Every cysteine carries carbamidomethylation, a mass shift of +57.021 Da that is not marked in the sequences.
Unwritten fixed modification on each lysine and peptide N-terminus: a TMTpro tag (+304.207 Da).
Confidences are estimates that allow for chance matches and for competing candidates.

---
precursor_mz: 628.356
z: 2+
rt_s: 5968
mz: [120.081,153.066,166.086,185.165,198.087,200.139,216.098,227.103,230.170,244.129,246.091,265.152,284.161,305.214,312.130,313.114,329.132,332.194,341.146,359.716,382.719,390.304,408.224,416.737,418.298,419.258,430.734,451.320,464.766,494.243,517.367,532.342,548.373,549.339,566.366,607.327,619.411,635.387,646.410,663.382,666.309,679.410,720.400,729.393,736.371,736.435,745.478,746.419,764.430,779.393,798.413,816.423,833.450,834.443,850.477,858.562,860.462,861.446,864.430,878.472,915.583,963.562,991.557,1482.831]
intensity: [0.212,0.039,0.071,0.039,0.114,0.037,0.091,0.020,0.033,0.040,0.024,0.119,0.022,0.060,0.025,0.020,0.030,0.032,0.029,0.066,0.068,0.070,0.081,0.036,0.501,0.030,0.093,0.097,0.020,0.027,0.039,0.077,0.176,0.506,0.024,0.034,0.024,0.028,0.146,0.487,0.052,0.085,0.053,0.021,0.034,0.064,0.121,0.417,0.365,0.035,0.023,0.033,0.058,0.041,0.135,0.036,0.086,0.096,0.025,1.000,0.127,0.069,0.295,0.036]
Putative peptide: LMNTNLVF [high, 99%]
Modified residues: only the fixed ones
Chemical formula: C51[13C]7H95N11[15N]2O15S
Calculated mass: 1254.6967 Da
Explained intensity: 69%
Bonds covered: 7 of 7
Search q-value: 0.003
Protein: Voltage-dependent calcium channel subunit alpha-2/delta-1 (Cacna2d1, P54290)
Residues: 996-1003
Species: Rattus norvegicus
Termini: one end was not made by the enzyme
Order taken from the database: none
Identified fragments: F immonium = 120.081 | y1 = 166.086 | internal-NT-H2O = 198.087 | internal-NT = 216.098 | internal-MN = 246.091 | y2 = 265.152 | cleaved tag = 305.214 | a1 = 390.304 | b1 = 418.298 | b2 = 549.339 | a3 = 635.387 | b3 = 663.382 | a4 = 736.435 | b4-H2O = 746.419 | b4 = 764.430 | a5 = 850.477 | b5-H2O = 860.462 | b5-NH3 = 861.446 | b5 = 878.472 | a6 = 963.562 | b6 = 991.557

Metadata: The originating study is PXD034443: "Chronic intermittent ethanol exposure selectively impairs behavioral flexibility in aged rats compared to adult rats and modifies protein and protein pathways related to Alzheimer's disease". Organism(s): Rattus norvegicus. Recorded for this sample: material: hippocampus; time: young adult (8 weeks old at start); tmt mix: ethanol gavage and water gavage rats; fraction: 14. The enzyme used for digestion was trypsin. Spectra were acquired on Q Exactive HF.